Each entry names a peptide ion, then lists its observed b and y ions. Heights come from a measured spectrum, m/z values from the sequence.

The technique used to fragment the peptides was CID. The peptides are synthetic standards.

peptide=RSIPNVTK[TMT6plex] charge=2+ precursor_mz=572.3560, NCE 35
* 244.1404;6 b2
* 357.2245;12 b3
* 376.2757;54 y1
* 394.2474;21 y5^2
* 450.7894;4 y6^2
* 454.2773;4 b4
* 477.3234;50 y2
* 494.3055;4 y7^2
* 568.3202;4 b5
* 576.3918;12 y3
* 667.3886;10 b6
* 690.4348;10 y4
* 768.4363;15 b7
* 787.4875;92 y5
* 900.5716;21 y6
* 987.6036;100 y7

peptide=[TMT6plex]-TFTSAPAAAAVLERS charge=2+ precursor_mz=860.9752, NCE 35
* 262.1510;3 y2
* 331.2179;12 b1
* 444.2509;2 y9^2
* 478.2863;16 b2
* 504.2776;5 y4
* 579.3340;18 b3
* 603.3461;4 y5
* 622.3357;4 y13^2
* 666.3660;36 b4
* 674.3832;6 y6
* 737.4031;51 b5
* 745.4203;7 y7
* 808.4539;44 b14^2
* 816.4574;9 y8
* 834.4559;2 b6
* 887.4945;5 y9
* 905.4930;10 b7
* 976.5301;12 b8
* 984.5472;100 y10
* 1047.5673;11 b9
* 1055.5844;29 y11
* 1118.6044;15 b10
* 1142.6165;37 y12
* 1217.6727;12 b11
* 1243.6641;29 y13
* 1330.7568;4 b12
* 1390.7325;28 y14
* 1459.7994;7 b13

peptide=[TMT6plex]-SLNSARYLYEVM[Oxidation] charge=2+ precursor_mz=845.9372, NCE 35
* 265.1216;2 y2
* 317.2022;2 b1
* 430.2863;4 b2
* 511.2850;2 b7^2
* 544.3292;3 b3
* 557.2276;3 y4
* 567.8271;4 b8^2
* 631.3613;3 b4
* 649.3588;11 b9^2
* 670.3116;2 y5
* 702.3984;3 b5
* 713.8801;84 b10^2
* 763.4142;100 b11^2
* 858.4995;3 b6
* 989.4761;2 y7
* 1021.5628;2 b7
* 1060.5132;2 y8
* 1134.6469;9 b8
* 1147.5452;2 y9
* 1261.5881;3 y10
* 1297.7102;7 b9
* 1374.6722;3 y11
* 1426.7528;9 b10
* 1525.8212;5 b11

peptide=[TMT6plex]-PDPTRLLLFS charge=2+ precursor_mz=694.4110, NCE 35
* 253.1183;2 y2
* 398.7294;3 b5^2
* 442.2499;92 b2
* 455.2714;2 b6^2
* 511.8134;9 b7^2
* 531.3031;1 y9^2
* 539.3027;1 b3
* 568.3555;22 b8^2
* 640.3503;1 b4
* 641.8896;33 b9^2
* 796.4515;1 b5
* 946.5720;100 y8
* 1022.6196;3 b7
* 1061.5990;1 y9
* 1135.7036;4 b8

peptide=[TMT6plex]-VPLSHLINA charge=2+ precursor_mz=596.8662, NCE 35
* 204.0979;1 y2
* 317.1819;3 y3
* 329.2386;4 b1
* 382.2368;38 b5^2
* 430.2660;2 y4
* 438.7789;100 b6^2
* 495.3209;70 b7^2
* 539.3754;3 b3
* 552.3423;70 b8^2
* 567.3250;2 y5
* 626.4075;5 b4
* 763.4664;8 b5
* 864.4938;5 y8
* 876.5505;10 b6
* 989.6345;3 b7

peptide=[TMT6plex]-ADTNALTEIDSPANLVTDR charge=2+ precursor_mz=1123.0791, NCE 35
* 391.1936;1 y3
* 416.2343;13 b2
* 490.2620;2 y4
* 517.2819;2 b3
* 603.3461;4 y5
* 631.3249;10 b4
* 702.3620;19 b5
* 717.3890;2 y6
* 788.4261;2 y7
* 815.4460;21 b6
* 885.4789;13 y8
* 916.4937;8 b7
* 972.5109;100 y9
* 972.9791;29 y18^2
* 1045.5364;18 b8
* 1087.5378;14 y10
* 1158.6204;11 b9
* 1200.6219;14 y11
* 1273.6473;73 b10
* 1329.6644;9 y12
* 1360.6793;8 b11
* 1430.7122;17 y13
* 1528.7693;2 b13
* 1543.7963;8 y14
* 1614.8334;6 y15
* 1642.8121;2 b14
* 1728.8762;4 y16
* 1755.8962;2 b15
* 1829.9240;15 y17
* 1854.9646;3 b16
* 1944.9509;3 y18

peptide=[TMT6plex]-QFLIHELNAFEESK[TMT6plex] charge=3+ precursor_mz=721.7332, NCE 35
* 358.2288;1 b1
* 376.2757;15 y1
* 434.7343;17 y5^2
* 463.3078;41 y2
* 499.2870;52 b6^2
* 505.2972;2 b2
* 555.8291;28 b7^2
* 592.3503;44 y3
* 612.8505;48 b8^2
* 618.3813;10 b3
* 648.3376;100 y9^2
* 731.4653;23 b4
* 773.4092;2 y11^2
* 850.9459;50 b12^2
* 868.5242;61 b5
* 894.4619;17 b13^2
* 939.4985;19 y6
* 997.5668;4 b6
* 1053.5414;20 y7
* 1110.6509;3 b7
* 1166.6255;8 y8
* 1295.7310;3 b9

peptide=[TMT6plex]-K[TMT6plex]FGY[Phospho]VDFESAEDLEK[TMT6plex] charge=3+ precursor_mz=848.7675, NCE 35
* 294.2177;3 b1^2
* 367.2183;5 y4^2
* 376.2757;67 y1
* 396.2626;3 b3^2
* 431.7396;3 y5^2
* 505.3183;26 y2
* 510.7742;1 y7^2
* 517.7775;11 b4^2
* 567.3116;27 b5^2
* 575.2955;9 y8^2
* 587.4281;8 b1
* 618.4024;37 y3
* 624.8251;100 b6^2
* 648.8297;5 y9^2
* 698.3593;27 b7^2
* 706.3431;9 y10^2
* 733.4293;43 y4
* 734.4965;17 b2
* 755.8774;12 y11^2
* 762.8806;36 b8^2
* 791.5180;16 b3
* 806.3967;36 b9^2
* 841.9152;1 b10^2
* 862.4719;22 y5
* 877.3922;5 y12^2
* 906.4365;50 b11^2
* 933.5090;20 y6
* 963.9500;47 b12^2
* 979.4371;2 y14^2
* 1020.5411;54 y7
* 1034.5476;5 b4
* 1085.0133;16 b14^2
* 1133.6161;5 b5
* 1149.5836;12 y8
* 1248.6429;5 b6
* 1296.6521;24 y9
* 1395.7114;3 b7
* 1411.6791;3 y10
* 1524.7540;3 b8

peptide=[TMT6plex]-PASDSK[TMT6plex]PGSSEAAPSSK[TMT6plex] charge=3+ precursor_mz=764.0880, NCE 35
* 324.1999;1 y4^2
* 376.2757;14 y1
* 398.2601;6 b2
* 459.7583;2 y7^2
* 463.3078;5 y2
* 485.2921;4 b3
* 503.2744;4 y8^2
* 522.8081;32 b6^2
* 546.7903;1 y9^2
* 550.3398;6 y3
* 571.3345;5 b7^2
* 575.3011;3 y10^2
* 599.8452;16 b8^2
* 600.3190;65 b4
* 623.8275;9 y11^2
* 643.3613;13 b9^2
* 647.3926;100 y4
* 687.3511;21 b5
* 718.4297;33 y5
* 751.3986;28 b11^2
* 786.9171;66 b12^2
* 789.4668;19 y6
* 802.4564;15 y12^2
* 822.4357;84 b13^2
* 845.9724;100 y13^2
* 870.9620;5 b14^2
* 903.4859;10 y14^2
* 914.4781;7 b15^2
* 918.5094;7 y7
* 947.0019;9 y15^2
* 957.9941;5 b16^2
* 982.5204;8 y16^2
* 1005.5414;6 y8
* 1044.6090;13 b6
* 1092.5735;3 y9
* 1141.6617;2 b7
* 1149.5948;3 y10
* 1198.6832;1 b8
* 1246.6477;22 y11
* 1372.7473;2 b10
* 1572.8270;2 b12
* 1643.8641;1 b13

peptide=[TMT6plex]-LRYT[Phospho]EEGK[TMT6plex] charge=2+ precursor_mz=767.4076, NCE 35
* 343.2543;2 b1
* 376.2757;15 y1
* 422.2200;1 b4^2
* 433.2972;40 y2
* 499.3554;15 b2
* 562.3398;34 y3
* 579.7733;2 b7^2
* 596.2841;5 y7^2
* 662.4187;19 b3
* 691.3824;100 y4
* 843.4327;2 b4
* 872.3964;4 y5
* 972.4753;17 b5
* 1035.4597;6 y6
* 1101.5179;28 b6
* 1158.5394;3 b7

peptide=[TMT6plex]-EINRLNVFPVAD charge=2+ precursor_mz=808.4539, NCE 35
* 359.2128;3 b1
* 401.2031;7 y4
* 472.2969;2 b2
* 485.2876;6 b6^2
* 534.8218;9 b7^2
* 548.2715;5 y5
* 586.3398;3 b3
* 608.3560;33 b8^2
* 647.3399;2 y6
* 656.8824;39 b9^2
* 706.4166;100 b10^2
* 742.4409;56 b4
* 855.5250;1 b5
* 969.5679;4 b6
* 1030.5680;1 y9
* 1068.6364;10 b7
* 1144.6110;2 y10
* 1215.7047;24 b8
* 1257.6949;4 y11

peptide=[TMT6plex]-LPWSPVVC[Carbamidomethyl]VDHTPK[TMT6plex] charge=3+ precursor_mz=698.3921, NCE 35
* 343.2543;36 b1
* 356.2212;5 y4^2
* 376.2757;18 y1
* 413.7346;2 y5^2
* 463.2689;2 y6^2
* 473.3285;100 y2
* 543.2842;7 y7^2
* 574.3762;21 y3
* 592.8184;6 y8^2
* 626.3864;5 b3
* 690.8790;2 y10^2
* 711.4351;10 y4
* 713.4184;17 b4
* 734.3950;9 y11^2
* 760.4001;30 b11^2
* 810.9240;67 b12^2
* 826.4620;15 y5
* 827.4346;9 y12^2
* 859.4503;2 b13^2
* 875.9611;86 y13^2
* 909.5396;19 b6
* 925.5305;6 y6
* 1008.6080;16 b7
* 1085.5610;6 y7
* 1168.6387;5 b8
* 1184.6295;2 y8
* 1267.7070;6 b9
* 1380.7507;1 y10
* 1382.7340;18 b10

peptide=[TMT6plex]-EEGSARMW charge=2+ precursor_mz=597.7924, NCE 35
* 205.0972;7 y1
* 336.1376;8 y2
* 359.2128;19 b1
* 430.2272;100 b6^2
* 488.2554;31 b2
* 492.2387;3 y3
* 495.7474;27 b7^2
* 545.2769;63 b3
* 563.2759;6 y4
* 632.3089;19 b4
* 650.3079;6 y5
* 703.3460;22 b5
* 707.3293;36 y6
* 836.3719;25 y7
* 859.4471;2 b6

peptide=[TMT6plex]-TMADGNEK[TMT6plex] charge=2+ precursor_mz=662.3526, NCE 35
* 331.2179;6 b1
* 338.6950;1 y4^2
* 376.2757;16 y1
* 431.7270;2 y6^2
* 462.2584;15 b2
* 505.3183;9 y2
* 533.2955;10 b3
* 619.3613;8 y3
* 648.3224;100 b4
* 676.3827;83 y4
* 705.3439;4 b5
* 791.4097;13 y5
* 819.3868;7 b6
* 862.4468;13 y6
* 948.4294;17 b7
* 993.4872;15 y7